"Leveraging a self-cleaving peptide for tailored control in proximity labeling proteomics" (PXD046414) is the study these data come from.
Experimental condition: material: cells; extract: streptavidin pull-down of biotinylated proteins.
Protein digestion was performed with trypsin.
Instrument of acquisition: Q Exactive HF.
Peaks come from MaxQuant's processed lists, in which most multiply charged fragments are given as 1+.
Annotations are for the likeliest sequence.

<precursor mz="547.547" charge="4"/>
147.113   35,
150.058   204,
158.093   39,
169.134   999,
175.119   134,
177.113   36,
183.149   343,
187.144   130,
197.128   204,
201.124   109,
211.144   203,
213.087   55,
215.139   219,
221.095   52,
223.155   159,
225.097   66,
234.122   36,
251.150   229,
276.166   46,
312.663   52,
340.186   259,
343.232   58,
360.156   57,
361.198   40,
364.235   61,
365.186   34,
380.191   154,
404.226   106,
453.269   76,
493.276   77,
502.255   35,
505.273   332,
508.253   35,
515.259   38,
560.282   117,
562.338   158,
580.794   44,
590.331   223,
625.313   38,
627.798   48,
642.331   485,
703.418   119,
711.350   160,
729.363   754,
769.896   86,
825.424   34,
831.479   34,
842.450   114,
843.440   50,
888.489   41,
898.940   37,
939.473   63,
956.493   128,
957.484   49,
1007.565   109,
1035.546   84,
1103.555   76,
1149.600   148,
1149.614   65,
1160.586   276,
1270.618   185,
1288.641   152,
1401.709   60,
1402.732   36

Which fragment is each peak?
y1 +R at 175.119 | y2 +T at 276.166 | y3 +Q at 404.226 | y4 +T at 505.273 | y5 +H at 642.331 | y6 +S at 729.363 | y6²⁺ at 365.186 | y7 +I at 842.450 | y8 +N at 956.493 | y9 +F at 1103.555 | y10 +G at 1160.586 | y10²⁺ at 580.794 | y11 +Q at 1288.641 | y13²⁺ +HI at 769.896 | b2 +PV at 197.128 | y1-NH3 at 158.093 | y5-H2O²⁺ at 312.663 | y6-H2O at 711.350 | y7-NH3 at 825.424 | y8-NH3 at 939.473 | y11-H2O at 1270.618 | a2 at 169.134 | int. PL-CO at 183.149 | int. IS at 201.124 | int. PL at 211.144 | int. LH-CO at 223.155 | int. SH at 225.097 | int. LH at 251.150 | int. PLE at 340.186 | int. LHI at 364.235 | int. ELH at 380.191 | int. PLEL at 453.269 | int. LELH at 493.276 | int. PLELH at 590.331 | int. PLELHI at 703.418

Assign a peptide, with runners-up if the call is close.
#1 PVPLELHIQGFNISHTQTR: 0.99

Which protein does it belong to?
U5 small nuclear ribonucleoprotein 200 kDa helicase (SNRNP200, O75643), residues 1520 to 1538.

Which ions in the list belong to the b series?
b2.

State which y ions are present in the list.
y1, y2, y3, y4, y5, y6, y7, y8, y9, y10, y11 and y13.